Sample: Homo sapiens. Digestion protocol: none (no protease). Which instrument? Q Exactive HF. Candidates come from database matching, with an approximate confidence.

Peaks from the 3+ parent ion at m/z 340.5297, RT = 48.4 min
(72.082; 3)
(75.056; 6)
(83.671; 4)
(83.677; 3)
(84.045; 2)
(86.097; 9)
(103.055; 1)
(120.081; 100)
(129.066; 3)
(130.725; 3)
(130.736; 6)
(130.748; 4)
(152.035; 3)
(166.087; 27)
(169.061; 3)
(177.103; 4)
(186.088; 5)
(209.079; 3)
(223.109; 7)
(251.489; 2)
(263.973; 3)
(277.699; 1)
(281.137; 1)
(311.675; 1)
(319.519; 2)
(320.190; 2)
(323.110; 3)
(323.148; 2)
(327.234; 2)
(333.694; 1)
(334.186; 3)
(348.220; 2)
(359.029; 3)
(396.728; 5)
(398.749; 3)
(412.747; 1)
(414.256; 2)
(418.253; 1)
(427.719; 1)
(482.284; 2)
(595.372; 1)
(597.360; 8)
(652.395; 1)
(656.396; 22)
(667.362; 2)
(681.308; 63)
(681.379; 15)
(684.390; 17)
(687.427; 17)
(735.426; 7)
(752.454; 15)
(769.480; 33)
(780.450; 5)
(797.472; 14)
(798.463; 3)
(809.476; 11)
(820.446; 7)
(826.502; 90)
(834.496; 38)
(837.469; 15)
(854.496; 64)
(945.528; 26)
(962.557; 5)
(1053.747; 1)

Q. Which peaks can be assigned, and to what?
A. y1 +F at 166.087, y2 +G at 223.109, y6 at 735.426, y7 +V at 834.496, y8 +Q at 962.557, b2 +GQ at 186.088, b5 +VRR at 597.360, b6 +S at 684.390, b7 +L at 797.472, b8 +G at 854.496, y8-NH3 at 945.528, b2-NH3 at 169.061, b6-NH3 at 667.362, b6-H2O^2 at 333.694, b6-NH3^2 at 334.186, b7-NH3 at 780.450, b8-NH3 at 837.469, a6 at 656.396, a7 at 769.480, a8 at 826.502, imm(V) at 72.082, imm(Q-NH3) at 84.045, imm(L/I) at 86.097, imm(F) at 120.081

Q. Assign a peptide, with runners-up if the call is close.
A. GQVRRSLGF, 99%

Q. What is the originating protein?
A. Complement C1q subcomponent subunit A (C1QA, P02745), residues 181 to 189.

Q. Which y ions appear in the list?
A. y1, y2, y6, y7 and y8.